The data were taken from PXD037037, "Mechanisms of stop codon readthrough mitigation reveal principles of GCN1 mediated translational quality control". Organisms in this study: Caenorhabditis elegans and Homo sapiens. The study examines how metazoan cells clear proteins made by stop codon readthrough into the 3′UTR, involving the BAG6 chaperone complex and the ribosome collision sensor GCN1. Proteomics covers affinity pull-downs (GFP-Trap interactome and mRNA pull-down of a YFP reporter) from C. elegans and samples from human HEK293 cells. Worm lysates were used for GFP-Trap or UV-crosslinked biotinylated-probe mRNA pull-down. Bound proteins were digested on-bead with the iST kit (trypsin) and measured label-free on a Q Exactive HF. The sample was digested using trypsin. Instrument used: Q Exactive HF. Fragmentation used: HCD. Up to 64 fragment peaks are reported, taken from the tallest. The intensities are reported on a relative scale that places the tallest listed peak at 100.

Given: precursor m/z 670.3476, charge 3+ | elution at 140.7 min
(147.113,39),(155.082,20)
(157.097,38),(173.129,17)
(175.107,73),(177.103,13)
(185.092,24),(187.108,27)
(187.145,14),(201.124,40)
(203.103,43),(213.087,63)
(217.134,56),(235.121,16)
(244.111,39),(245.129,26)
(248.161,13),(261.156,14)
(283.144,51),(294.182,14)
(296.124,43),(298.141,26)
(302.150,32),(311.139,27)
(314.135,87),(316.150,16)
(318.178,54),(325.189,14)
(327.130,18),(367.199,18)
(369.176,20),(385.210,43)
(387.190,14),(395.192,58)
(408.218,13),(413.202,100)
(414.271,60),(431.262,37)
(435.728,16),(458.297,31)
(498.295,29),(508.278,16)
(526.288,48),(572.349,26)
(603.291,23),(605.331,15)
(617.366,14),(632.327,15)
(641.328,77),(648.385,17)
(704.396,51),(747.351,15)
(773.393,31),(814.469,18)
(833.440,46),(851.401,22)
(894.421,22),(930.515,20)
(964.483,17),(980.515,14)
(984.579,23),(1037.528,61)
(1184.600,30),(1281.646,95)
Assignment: TTPDTVIPFGFESK(+58.01)IGGGK, 75%
Interpreted peaks:
- 147.113: y1
- 175.107: a2
- 185.092: b2-H2O
- 187.108: y2-NH3
- 203.103: b2
- 261.156: y3
- 296.124: int TPD-H2O
- 298.141: int DTV-H2O
- 302.150: int PFG
- 314.135: int TPD
- 316.150: int DTV
- 318.178: y4
- 408.218: y8-H2O²⁺
- 413.202: int PDTV
- 431.262: y5
- 526.288: int PDTVI
- 617.366: y6
- 632.327: y12-H2O²⁺
- 641.328: y12²⁺
- 704.396: y7
- 833.440: y8
- 980.515: y9
- 1037.528: y10
- 1184.600: y11
- 1281.646: y12